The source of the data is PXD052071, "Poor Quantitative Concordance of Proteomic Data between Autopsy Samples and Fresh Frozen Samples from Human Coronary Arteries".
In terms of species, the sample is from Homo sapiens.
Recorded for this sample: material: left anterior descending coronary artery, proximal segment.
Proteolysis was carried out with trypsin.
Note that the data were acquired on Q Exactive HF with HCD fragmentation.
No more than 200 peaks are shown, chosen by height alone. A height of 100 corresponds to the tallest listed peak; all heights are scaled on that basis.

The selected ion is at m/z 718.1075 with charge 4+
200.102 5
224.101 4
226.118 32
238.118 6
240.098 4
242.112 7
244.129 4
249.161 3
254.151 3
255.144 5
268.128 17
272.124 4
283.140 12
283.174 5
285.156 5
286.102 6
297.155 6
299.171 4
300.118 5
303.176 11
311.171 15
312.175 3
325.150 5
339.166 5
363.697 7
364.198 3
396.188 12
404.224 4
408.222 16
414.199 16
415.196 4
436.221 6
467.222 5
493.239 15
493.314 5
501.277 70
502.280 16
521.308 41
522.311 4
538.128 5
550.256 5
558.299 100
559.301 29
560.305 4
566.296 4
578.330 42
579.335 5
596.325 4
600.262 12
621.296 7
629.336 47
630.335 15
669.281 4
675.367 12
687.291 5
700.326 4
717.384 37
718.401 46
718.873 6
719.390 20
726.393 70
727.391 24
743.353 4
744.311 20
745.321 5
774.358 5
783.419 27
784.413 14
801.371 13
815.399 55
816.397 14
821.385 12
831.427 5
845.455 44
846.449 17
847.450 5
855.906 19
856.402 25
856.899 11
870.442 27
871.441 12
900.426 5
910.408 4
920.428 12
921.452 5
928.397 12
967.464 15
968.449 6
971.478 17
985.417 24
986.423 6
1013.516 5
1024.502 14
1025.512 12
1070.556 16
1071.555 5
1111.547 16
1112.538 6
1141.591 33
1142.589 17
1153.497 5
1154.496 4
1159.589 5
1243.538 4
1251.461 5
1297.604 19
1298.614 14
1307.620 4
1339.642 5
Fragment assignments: 200.102 -> internal-AGA; 226.118 -> internal-GPA; 242.112 -> internal-GAP(ox); 244.129 -> internal-DK; 254.151 -> b3-H2O; 268.128 -> internal-GPP(ox); 283.140 -> internal-GPAG; 286.102 -> internal-P(ox)GD; 297.155 -> internal-PAGA; 303.176 -> y3; 311.171 -> b4-H2O; 312.175 -> b4-H2O isotope; 325.150 -> internal-GPP(ox)G; 339.166 -> internal-P(ox)GPA; 363.697 -> y8++; 364.198 -> y8++ isotope; 396.188 -> internal-P(ox)GPAG; 404.224 -> y4; 408.222 -> b5-H2O; 414.199 -> internal-P(ox)GDK; 436.221 -> internal-PP(ox)GPA; 467.222 -> internal-P(ox)GPAGA; 493.239 -> internal-PP(ox)GPAG; 501.277 -> y5; 502.280 -> y5 isotope; 521.308 -> b6-H2O; 522.311 -> b6-H2O isotope; 558.299 -> y6; 559.301 -> y6 isotope; 560.305 -> y6 2nd isotope; 578.330 -> b7-H2O; 579.335 -> b7-H2O isotope; 600.262 -> internal-P(ox)GDKGE; 629.336 -> y7; 630.335 -> y7 isotope; 726.393 -> y8; 727.391 -> y8 isotope; 783.419 -> y9; 815.399 -> y28+++; 845.455 -> b10-H2O; 855.906 -> y19++; 856.402 -> y19++ isotope; 856.899 -> y19++ 2nd isotope; 870.442 -> y10; 871.441 -> y10 isotope; 900.426 -> y31+++; 1024.502 -> y12; 1025.512 -> y12 isotope; 1070.556 -> b13-H2O; 1071.555 -> b13-H2O isotope; 1111.547 -> y13; 1141.591 -> b14-H2O; 1142.589 -> b14-H2O isotope; 1159.589 -> b14; 1297.604 -> y15; 1298.614 -> y15 isotope; 1339.642 -> b32-NH3++
Putative peptide: GLTGPIGPP(ox)GPAGAP(ox)GDKGESGPSGPAGPTGAR (prob. 0.35)